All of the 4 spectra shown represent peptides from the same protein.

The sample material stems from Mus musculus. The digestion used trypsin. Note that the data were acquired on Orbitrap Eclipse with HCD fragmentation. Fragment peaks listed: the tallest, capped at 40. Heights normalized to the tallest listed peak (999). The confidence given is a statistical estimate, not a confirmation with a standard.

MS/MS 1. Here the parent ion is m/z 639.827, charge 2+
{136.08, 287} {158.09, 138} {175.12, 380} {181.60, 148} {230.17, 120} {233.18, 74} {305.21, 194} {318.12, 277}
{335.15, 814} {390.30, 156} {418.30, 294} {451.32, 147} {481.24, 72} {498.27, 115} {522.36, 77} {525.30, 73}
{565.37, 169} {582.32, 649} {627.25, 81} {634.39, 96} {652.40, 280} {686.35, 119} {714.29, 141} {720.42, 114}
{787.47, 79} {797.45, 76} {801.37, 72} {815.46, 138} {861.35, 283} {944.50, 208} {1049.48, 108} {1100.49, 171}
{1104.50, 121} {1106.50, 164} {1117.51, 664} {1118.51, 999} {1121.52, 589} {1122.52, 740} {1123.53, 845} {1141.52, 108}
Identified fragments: 136.08 imm(Y), 158.09 y1-NH3, 175.12 y1, 305.21 tag ion, 318.12 y2-NH3, 335.15 y2, 390.30 a1, 418.30 b1, 565.37 b2, 627.25 y4, 634.39 b3-H2O, 652.40 b3, 714.29 y5, 787.47 a4, 797.45 b4-H2O, 815.46 b4, 861.35 y6, 944.50 b5
Ranked matches:
- [+304.2071]-IFSYEC[+57.0215]R: almost certain, 99%

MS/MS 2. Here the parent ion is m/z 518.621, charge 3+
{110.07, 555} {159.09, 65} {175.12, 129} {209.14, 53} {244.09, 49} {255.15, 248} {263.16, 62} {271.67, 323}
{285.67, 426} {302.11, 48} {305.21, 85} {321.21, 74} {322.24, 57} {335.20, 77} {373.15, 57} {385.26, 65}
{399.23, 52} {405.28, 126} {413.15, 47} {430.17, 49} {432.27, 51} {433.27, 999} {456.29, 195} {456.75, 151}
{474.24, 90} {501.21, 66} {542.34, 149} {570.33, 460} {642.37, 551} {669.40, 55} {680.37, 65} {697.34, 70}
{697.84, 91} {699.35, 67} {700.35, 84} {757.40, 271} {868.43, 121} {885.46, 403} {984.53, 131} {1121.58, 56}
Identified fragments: 110.07 imm(H), 159.09 imm(W), 175.12 y1, 244.09 int(QD), 255.15 y2-NH3, 285.67 b2^2, 302.11 int(DW), 305.21 tag ion, 335.20 b3^2, 373.15 int(DWA), 385.26 y3, 399.23 b4^2, 405.28 a1, 430.17 int(QDW), 433.27 b1, 456.29 y4, 456.75 b5^2, 501.21 int(QDWA), 542.34 a2, 570.33 b2, 642.37 y5, 669.40 b3, 757.40 y6, 868.43 y7-NH3, 885.46 y7, 984.53 y8, 1121.58 y9
Ranked matches:
- [+304.2071]-QHVQDWAIPR: almost certain, 99%

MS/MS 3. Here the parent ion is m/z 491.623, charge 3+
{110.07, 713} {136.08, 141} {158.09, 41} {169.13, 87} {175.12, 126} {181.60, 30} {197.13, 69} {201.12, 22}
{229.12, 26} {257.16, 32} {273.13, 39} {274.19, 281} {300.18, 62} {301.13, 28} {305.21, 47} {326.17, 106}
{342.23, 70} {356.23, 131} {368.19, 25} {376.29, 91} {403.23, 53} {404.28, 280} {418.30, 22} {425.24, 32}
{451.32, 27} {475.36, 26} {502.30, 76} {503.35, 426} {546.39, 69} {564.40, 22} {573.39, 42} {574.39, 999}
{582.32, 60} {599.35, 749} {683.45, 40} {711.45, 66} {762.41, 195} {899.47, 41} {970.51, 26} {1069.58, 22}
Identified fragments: 110.07 imm(H), 136.08 imm(Y), 158.09 y1-NH3, 169.13 int(PV-CO), 175.12 y1, 197.13 int(PV), 201.12 int(VE-CO), 229.12 int(VE), 257.16 y2-NH3, 273.13 int(HY-CO), 274.19 y2, 300.18 y5^2, 301.13 int(HY), 305.21 tag ion, 326.17 int(PVE), 356.23 b4^2, 376.29 a1, 403.23 y3, 404.28 b1, 425.24 int(PVEV), 475.36 a2, 502.30 y4, 503.35 b2, 546.39 a3, 574.39 b3, 582.32 y5-NH3, 599.35 y5, 683.45 a4, 711.45 b4, 762.41 y6, 899.47 y7, 970.51 y8, 1069.58 y9
Ranked matches:
- [+304.2071]-VVAHYPVEVR: almost certain, 99%

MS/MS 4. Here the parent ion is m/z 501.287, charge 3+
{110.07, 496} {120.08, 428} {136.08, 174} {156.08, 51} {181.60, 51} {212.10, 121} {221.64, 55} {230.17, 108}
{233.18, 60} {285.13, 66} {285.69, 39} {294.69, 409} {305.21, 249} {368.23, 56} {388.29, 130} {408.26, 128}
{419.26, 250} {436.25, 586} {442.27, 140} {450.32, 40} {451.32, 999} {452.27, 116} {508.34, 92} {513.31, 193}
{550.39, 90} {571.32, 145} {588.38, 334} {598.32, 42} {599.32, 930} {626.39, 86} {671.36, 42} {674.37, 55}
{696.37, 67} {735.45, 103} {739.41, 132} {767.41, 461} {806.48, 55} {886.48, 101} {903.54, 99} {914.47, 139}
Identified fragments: 110.07 imm(H), 120.08 imm(F), 136.08 imm(Y), 285.13 int(FH), 294.69 y2^2, 305.21 tag ion, 368.23 y3^2, 408.26 a1, 436.25 b1, 451.32 y1, 452.27 y5^2, 571.32 a2, 588.38 y2, 599.32 b2, 696.37 b3, 735.45 y3, 739.41 a4, 767.41 b4, 806.48 y4, 886.48 a5, 903.54 y5, 914.47 b5
Ranked matches:
- [+304.2071]-MYPAFHK[+304.2071]: almost certain, 99%

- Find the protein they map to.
  L-gulonolactone oxidase (Gulo, P58710).

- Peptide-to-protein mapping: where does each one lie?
  IFSYECR (295-301), QHVQDWAIPR (304-313), VVAHYPVEVR (333-342), MYPAFHK (410-416).

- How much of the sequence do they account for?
  8% (34 of 440 residues).